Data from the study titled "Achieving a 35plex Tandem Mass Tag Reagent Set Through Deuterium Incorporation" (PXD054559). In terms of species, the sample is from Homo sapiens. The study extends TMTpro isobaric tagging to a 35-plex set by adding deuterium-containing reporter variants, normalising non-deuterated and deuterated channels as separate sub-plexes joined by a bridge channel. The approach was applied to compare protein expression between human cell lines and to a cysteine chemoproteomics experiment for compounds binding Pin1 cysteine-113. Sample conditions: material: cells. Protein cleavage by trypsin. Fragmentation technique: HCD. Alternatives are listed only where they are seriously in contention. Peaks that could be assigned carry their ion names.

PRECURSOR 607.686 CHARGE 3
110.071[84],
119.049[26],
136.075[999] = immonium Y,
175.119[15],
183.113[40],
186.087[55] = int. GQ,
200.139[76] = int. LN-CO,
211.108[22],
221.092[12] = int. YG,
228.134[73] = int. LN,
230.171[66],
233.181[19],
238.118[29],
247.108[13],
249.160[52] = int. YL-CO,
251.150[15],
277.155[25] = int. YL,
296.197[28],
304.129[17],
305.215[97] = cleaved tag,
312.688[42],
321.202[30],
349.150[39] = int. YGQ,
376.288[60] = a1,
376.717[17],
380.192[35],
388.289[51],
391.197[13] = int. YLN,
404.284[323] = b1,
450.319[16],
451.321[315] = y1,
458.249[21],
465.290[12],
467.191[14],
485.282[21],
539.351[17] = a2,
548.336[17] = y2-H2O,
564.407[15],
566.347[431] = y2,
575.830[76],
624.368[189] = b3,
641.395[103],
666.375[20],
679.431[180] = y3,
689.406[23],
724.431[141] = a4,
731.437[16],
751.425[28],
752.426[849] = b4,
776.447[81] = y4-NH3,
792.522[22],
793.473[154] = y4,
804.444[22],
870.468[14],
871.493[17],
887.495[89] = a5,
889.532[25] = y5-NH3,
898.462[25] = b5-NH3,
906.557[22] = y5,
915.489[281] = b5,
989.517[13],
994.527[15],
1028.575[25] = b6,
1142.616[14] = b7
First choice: [TMTpro]-VYGQYLNLDK[TMTpro]
Est. probability: 0.99
Alternatives: -
Calculated mass: 1820.0329 Da | From protein: Serine/threonine-protein phosphatase 2A regulatory subunit B'' subunit gamma (PPP2R3C, Q969Q6) | Residues: 278-287 | Protein's organism: Homo sapiens | Order not shown by the fragments: Y2-G3